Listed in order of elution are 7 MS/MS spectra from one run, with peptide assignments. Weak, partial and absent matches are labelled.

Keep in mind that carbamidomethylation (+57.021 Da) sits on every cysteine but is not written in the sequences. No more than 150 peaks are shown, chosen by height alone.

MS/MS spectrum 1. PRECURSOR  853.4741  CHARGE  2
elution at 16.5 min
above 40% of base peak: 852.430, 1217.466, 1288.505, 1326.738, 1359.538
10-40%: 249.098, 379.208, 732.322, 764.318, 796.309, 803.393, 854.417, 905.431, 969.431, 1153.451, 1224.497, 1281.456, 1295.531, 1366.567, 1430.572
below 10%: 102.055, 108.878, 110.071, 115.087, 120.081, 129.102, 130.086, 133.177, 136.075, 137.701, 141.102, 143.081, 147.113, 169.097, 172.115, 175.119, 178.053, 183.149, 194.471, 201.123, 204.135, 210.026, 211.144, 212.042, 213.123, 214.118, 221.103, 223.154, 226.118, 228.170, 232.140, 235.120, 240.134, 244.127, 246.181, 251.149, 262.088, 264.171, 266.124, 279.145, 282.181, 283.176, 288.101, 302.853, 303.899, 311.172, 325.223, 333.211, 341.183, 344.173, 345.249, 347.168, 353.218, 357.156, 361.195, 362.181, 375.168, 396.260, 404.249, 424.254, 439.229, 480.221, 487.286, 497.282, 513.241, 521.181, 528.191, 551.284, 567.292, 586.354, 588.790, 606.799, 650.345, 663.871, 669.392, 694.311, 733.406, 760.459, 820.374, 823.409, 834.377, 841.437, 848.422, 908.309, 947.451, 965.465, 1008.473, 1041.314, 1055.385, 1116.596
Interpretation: QHIPLNNQNTSLVVK isolated at M+1
Posterior probability: 0.75
Other candidates: n/a
Peak assignments:
Imm-H: 110.071
y1-H2O: 129.102
y1-NH3: 130.086
y1: 147.113
y2-H2O: 228.170
y2: 246.181
b2-NH3: 249.098
b2: 266.124
y3: 345.249
b3-H2O: 361.195
b3-NH3: 362.181
b3: 379.208
int. PLNN: 439.229
y12^2: 663.871
y7: 760.459
y10: 1116.596
y12: 1326.738

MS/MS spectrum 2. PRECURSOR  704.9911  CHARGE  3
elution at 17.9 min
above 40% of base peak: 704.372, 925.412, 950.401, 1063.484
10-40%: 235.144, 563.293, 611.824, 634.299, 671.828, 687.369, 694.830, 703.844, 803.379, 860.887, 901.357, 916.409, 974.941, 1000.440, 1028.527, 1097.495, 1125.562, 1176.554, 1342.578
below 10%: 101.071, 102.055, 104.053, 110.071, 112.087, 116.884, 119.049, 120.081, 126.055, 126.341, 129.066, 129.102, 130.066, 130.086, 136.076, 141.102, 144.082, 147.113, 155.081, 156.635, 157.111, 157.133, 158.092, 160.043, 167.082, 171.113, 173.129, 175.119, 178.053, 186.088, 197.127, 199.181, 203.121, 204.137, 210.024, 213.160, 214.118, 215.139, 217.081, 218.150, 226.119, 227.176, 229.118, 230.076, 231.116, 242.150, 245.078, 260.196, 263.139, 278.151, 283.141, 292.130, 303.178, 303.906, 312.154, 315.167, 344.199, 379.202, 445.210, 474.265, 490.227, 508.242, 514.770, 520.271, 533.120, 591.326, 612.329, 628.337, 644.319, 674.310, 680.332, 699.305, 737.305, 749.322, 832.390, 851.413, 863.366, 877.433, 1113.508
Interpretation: YVEDEANRADVLNDETMK isolated at M+1
Posterior probability: 0.99
Other candidates: n/a
Peak assignments:
Imm-E: 102.055
Imm-M: 104.053
Imm-R-NH3: 112.087
y1-H2O: 129.102
y1-NH3: 130.086
Imm-Y: 136.076
y1: 147.113
a2: 235.144
b2: 263.139
y2: 278.151
y3: 379.202
y4-H2O: 490.227
y4: 508.242
y12-NH3^2: 694.830
y6: 737.305
y14^2: 803.379
y7-H2O: 832.390
y15^2: 860.887
y16-H2O^2: 916.409
y16^2: 925.412
y17^2: 974.941

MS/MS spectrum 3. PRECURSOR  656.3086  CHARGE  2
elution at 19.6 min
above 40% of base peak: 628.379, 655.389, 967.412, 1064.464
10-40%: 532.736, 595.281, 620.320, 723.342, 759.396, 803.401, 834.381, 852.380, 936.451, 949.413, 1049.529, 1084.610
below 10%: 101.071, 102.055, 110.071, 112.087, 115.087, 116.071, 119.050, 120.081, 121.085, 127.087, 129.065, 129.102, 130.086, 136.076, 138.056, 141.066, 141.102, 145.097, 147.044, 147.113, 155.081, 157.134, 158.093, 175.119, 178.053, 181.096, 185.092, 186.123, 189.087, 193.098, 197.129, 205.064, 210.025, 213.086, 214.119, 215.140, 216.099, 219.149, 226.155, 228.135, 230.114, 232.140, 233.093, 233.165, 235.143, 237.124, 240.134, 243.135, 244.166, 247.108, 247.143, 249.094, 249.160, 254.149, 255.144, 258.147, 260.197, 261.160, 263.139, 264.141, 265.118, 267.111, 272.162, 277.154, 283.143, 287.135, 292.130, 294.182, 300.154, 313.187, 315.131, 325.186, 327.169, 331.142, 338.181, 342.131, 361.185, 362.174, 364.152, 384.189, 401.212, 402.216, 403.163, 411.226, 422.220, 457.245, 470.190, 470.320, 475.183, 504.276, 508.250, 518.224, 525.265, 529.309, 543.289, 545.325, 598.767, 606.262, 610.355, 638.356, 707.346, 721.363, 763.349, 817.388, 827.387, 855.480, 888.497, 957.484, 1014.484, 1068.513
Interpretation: FVPDEQSFEGR isolated at M+1
Posterior probability: 0.99
Other candidates: n/a
Peak assignments:
Imm-Q: 101.071
Imm-E: 102.055
Imm-R-NH3: 112.087
Imm-F: 120.081
Imm-F 13C: 121.085
y1-NH3: 158.093
y1: 175.119
int. PD-CO: 185.092
int. VP: 197.129
int. PD: 213.086
int. QS: 216.099
a2: 219.149
y2: 232.140
b2: 247.143
int. PDE: 342.131
y3: 361.185
y6^2: 362.174
int. SFE: 364.152
int. PDEQ: 470.190
y4: 508.250
y9^2: 532.736
y5: 595.281
y6: 723.342
y7-H2O: 834.381
y7: 852.380
y8: 967.412
y9: 1064.464

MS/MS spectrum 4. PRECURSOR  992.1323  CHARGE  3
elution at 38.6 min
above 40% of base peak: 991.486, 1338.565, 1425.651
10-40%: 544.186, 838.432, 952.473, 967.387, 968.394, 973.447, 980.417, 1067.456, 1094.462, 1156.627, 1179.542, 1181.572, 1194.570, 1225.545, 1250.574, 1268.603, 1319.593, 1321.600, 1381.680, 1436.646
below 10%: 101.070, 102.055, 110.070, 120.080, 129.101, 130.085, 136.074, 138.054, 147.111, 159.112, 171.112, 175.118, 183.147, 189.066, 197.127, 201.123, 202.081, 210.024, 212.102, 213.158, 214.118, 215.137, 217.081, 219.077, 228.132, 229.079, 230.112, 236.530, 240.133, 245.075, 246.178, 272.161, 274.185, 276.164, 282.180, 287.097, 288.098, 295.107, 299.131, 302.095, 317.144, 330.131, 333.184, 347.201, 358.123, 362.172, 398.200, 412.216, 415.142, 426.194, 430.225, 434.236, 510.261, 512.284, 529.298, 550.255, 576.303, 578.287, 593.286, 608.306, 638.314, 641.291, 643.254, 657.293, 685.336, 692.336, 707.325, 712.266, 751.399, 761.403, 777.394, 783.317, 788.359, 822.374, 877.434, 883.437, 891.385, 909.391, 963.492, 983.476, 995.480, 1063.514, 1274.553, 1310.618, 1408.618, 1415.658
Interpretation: TLM[Oxidation]FVNVSPSDNNIDETQNSLQYATR isolated at M+1
Posterior probability: 0.70
Other candidates: TLM[Oxidation]FVN[Deamidated]VSPSDNNIDETQNSLQYATR - 0.10; TLM[Oxidation]FVNVSPSDN[Deamidated]NIDETQNSLQYATR - 0.10; TLM[Oxidation]FVNVSPSDNN[Deamidated]IDETQNSLQYATR - 0.05
Either deamidation, or the instrument picked a heavier isotope.
Peak assignments for the first candidate:
Imm-Q: 101.070
Imm-E: 102.055
Imm-F: 120.080
Imm-Y: 136.074
y1: 175.118
b2-H2O: 197.127
b2: 215.137
y2: 276.164
y3: 347.201
b3: 362.172
int. NVSP: 398.200
y4: 510.261
b5: 608.306
y5: 638.314
y6: 751.399
y7: 838.432
y8: 952.473
y9-NH3: 1063.514
y10: 1181.572
y11: 1310.618
b12: 1321.600
y12-NH3: 1408.618
y12: 1425.651
y25^2: 1436.646

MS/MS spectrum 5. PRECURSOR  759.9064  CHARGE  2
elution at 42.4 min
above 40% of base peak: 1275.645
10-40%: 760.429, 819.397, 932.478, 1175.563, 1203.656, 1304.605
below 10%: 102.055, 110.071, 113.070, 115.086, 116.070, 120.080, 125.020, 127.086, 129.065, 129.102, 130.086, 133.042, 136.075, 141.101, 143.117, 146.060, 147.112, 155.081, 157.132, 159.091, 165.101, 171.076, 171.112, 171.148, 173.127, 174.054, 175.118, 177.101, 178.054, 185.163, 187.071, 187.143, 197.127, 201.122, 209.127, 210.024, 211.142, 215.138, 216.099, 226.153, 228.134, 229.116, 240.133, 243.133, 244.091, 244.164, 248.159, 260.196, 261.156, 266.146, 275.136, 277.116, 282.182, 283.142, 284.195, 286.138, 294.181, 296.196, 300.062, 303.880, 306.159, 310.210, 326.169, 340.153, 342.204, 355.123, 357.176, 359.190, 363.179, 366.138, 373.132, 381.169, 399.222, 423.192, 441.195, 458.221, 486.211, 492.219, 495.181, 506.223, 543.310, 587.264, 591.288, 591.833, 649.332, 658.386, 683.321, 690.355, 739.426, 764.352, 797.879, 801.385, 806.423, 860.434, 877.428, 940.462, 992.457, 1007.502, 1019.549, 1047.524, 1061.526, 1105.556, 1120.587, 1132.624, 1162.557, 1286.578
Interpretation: LGLDLSNVNVIDPK plus a sodium ion in place of a proton (+21.982 Da), site not determined
Posterior probability: 0.40
Other candidates: n/a
Peak assignments:
y1-H2O: 129.102
y1-NH3: 130.086
a2: 143.117
y1: 147.112
b2: 171.112
int. LS-CO: 173.127
int. LS: 201.122
y2-H2O: 226.153
int. LD: 229.116
y2: 244.164
b3: 284.195
int. GLD: 286.138
y3: 381.169
b4: 399.222
y7: 806.423
y9: 1007.502
y10: 1120.587
b12: 1275.645

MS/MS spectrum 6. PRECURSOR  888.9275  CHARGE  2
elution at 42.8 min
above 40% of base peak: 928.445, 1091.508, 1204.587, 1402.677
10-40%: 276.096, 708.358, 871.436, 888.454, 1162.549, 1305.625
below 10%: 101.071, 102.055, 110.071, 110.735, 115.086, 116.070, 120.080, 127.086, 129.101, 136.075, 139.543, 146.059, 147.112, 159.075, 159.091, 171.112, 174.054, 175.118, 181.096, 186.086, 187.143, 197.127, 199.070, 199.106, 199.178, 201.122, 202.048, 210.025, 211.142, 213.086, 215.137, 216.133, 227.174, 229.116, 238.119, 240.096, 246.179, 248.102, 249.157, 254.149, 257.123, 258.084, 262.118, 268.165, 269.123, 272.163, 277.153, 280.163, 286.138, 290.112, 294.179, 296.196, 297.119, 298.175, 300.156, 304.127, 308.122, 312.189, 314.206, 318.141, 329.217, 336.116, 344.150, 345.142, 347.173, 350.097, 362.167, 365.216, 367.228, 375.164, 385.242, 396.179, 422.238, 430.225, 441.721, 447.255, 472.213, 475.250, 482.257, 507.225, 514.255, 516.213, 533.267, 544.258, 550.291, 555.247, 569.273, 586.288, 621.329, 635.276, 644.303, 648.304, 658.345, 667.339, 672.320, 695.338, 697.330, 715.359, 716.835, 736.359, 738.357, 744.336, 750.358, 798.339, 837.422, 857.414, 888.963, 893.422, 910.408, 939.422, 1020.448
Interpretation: GW[Dioxidation]VPTLYGYSAQGAFK
Posterior probability: 0.90
Other candidates: n/a
Peak assignments:
Imm-Q: 101.071
Imm-F: 120.080
y1-H2O: 129.101
Imm-Y: 136.075
y1: 147.112
int. SA: 159.075
Imm-W: 159.091
int. PT-CO: 171.112
int. PT-H2O: 181.096
int. QG: 186.086
int. TL-CO: 187.143
int. VP: 197.127
int. PT: 199.106
int. TL: 215.137
a2: 248.102
int. AQG: 257.123
b2-H2O: 258.084
b2: 276.096
y2-NH3: 277.153
int. VPT-H2O: 280.163
int. GYS-H2O: 290.112
y2: 294.179
int. VPT: 298.175
int. GYS: 308.122
int. PTL: 312.189
int. W[Dioxidation]V: 318.141
a3: 347.173
y3: 365.216
b3: 375.164
y4: 422.238
b4: 472.213
int. PTLY: 475.250
y5-NH3: 533.267
y5: 550.291
b5-H2O: 555.247
y6: 621.329
int. PTLYGY: 695.338
y7: 708.358
y8: 871.436
y9: 928.445
y10: 1091.508
y11: 1204.587
y12: 1305.625
y13: 1402.677

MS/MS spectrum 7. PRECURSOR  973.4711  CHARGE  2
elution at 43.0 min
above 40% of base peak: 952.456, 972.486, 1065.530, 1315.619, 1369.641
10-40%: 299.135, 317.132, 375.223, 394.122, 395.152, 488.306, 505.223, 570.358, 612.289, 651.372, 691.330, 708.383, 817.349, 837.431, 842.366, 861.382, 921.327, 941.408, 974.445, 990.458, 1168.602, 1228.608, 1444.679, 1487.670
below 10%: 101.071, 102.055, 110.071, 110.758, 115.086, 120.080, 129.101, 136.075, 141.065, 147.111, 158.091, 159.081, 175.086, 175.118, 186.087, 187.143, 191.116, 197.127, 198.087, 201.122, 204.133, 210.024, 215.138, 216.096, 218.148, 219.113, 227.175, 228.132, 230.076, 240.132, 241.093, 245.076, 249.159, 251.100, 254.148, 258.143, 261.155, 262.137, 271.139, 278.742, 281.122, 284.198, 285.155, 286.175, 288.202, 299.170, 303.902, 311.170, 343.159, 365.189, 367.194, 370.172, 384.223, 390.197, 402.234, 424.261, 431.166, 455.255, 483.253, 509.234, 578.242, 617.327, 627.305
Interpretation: TGGTLAESYLDEGYILDK isolated at M+1
Posterior probability: 0.98
Other candidates: n/a
Peak assignments:
Imm-E: 102.055
y1-H2O: 129.101
Imm-Y: 136.075
b2-H2O: 141.065
y1: 147.111
int. TL-CO: 187.143
int. TL-H2O: 197.127
b3-H2O: 198.087
int. TL: 215.138
b3: 216.096
int. IL: 227.175
int. DE: 245.076
int. SY: 251.100
y2: 262.137
int. TLA: 286.175
b4-H2O: 299.135
y3: 375.223
b6-H2O: 483.253
y4: 488.306
b7-H2O: 612.289
y5: 651.372
y6: 708.383
y7: 837.431
y8: 952.456
y9: 1065.530
y10: 1228.608
y11: 1315.619
y12: 1444.679

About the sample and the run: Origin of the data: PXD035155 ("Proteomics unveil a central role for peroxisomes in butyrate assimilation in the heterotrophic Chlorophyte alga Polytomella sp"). The biological material was derived from Polytomella sp. SAG 198.80. Conditions of this sample: strain: SAG 198.80; material: cells; medium: HAP medium with acetate (1 gC/L); time: exponential growth phase. The peptides result from digestion with trypsin. Note that the instrument was Q Exactive HF.